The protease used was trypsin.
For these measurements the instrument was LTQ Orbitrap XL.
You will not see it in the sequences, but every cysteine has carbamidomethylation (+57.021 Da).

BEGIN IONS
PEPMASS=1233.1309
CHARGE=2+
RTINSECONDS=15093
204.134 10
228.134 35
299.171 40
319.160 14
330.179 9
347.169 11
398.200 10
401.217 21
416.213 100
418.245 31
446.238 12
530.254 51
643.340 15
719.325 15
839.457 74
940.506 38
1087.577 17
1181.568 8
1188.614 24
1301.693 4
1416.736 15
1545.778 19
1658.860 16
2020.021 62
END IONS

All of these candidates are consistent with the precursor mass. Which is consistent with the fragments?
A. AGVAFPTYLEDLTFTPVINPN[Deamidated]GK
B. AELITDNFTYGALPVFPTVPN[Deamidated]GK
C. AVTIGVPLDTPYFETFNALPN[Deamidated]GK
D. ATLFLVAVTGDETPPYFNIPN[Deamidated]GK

AGVAFPTYLEDLTFTPVINPN[Deamidated]GK, listed as A. Ion matches (b and y): 17 for A, 4 for B, 3 for C and 4 for D.

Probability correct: 98%
Fragment annotation:
204.134,y2
319.160,y3
416.213,y4
530.254,y5
643.340,y6
839.457,y8
940.506,y9
1087.577,y10
1188.614,y11
1301.693,y12
1416.736,y13
1545.778,y14
1658.860,y15
2020.021,y18
228.134,b3
299.171,b4
446.238,b5
398.200,y4-H2O
418.245,a5
719.325,internal PTYLED